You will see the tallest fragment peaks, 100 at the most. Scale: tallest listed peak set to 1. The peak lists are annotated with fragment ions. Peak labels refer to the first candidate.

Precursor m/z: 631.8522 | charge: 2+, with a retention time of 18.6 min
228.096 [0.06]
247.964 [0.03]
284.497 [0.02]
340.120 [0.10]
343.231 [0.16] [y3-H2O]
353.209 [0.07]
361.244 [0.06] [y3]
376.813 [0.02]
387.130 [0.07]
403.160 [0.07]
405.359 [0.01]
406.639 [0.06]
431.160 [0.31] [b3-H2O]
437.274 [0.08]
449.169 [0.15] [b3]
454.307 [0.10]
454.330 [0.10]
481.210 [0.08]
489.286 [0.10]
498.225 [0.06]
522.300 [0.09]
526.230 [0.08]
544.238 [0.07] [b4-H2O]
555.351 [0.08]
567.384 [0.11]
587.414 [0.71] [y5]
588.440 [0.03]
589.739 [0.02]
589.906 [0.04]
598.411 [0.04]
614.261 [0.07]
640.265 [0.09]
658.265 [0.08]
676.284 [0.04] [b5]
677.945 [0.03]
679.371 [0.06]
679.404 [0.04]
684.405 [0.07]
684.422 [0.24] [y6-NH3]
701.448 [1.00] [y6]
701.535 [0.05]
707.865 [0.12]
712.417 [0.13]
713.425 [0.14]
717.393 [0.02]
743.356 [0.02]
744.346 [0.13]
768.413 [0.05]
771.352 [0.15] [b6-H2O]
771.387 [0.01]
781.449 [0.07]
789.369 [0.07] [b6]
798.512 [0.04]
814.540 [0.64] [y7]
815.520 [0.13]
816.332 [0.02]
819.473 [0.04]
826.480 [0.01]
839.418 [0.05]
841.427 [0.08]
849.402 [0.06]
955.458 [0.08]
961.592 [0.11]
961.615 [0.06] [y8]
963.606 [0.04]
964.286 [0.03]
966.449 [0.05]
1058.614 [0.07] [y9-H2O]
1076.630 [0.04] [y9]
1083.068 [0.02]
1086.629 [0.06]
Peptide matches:
1. (+57.02)-EDFLNLLLTK (medium)
2. E(+57.02)DFLNLLLTK (very low)
Protein: Cilia- and flagella-associated protein 251 (Cfap251, E9Q743)
Protein positions: 1219-1228
Protein's organism: Mus musculus
Neutral mass: 1261.690 Da

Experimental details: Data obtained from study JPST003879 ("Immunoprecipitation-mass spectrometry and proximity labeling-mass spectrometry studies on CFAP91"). The analysed material came from Mus musculus. Sample details: method: nanoLC-MS/MS, timsTOF Pro. Proteins were subjected to digestion with trypsin.